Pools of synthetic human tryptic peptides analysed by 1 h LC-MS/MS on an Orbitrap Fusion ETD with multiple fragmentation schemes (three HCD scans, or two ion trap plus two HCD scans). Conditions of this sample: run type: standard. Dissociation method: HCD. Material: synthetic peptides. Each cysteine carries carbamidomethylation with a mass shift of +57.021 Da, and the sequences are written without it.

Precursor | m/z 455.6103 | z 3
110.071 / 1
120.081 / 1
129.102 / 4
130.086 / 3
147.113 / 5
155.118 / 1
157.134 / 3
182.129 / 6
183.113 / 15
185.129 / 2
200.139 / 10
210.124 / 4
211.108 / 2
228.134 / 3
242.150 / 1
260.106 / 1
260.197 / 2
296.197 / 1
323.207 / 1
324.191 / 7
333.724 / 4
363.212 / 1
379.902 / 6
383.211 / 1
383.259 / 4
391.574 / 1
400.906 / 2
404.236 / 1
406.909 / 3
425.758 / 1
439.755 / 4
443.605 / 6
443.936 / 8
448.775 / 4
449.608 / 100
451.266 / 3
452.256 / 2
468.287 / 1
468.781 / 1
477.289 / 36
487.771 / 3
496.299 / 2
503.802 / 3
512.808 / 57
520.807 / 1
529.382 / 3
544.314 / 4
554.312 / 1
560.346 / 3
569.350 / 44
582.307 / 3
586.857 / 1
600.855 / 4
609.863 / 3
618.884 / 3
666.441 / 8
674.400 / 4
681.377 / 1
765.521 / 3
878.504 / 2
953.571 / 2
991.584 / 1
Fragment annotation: immonium H 110.071, y1-H2O 129.102, y1-NH3 130.086, y1 147.113, internal LA-CO 157.134, internal LA 185.129, a2 200.139, b2-H2O 210.124, b2-NH3 211.108, b2 228.134, internal LAG 242.150, internal AGM 260.106, y2 260.197, b3-H2O 323.207, b3-NH3 324.191, y5²⁺ 333.724, y10³⁺ 379.902, y6²⁺ 383.259, y7²⁺ 448.775, p-H2O³⁺ 449.608, b5-H2O 451.266, y8²⁺ 477.289, b9-H2O²⁺ 487.771, y9²⁺ 512.808, y4 529.382, b10-H2O²⁺ 544.314, y10²⁺ 569.350, b6-H2O 582.307, b11-H2O²⁺ 600.855, b11²⁺ 609.863, y11²⁺ 618.884, y5 666.441, b7-H2O 681.377, y8 953.571
Candidate: QVLAGMVHRLLK [0.99]
PTMs: none; Precursor error: -2.3 ppm; Explained intensity: 82%; Measured neutral mass: 1363.809 Da; Order not shown by the fragments: R9-L10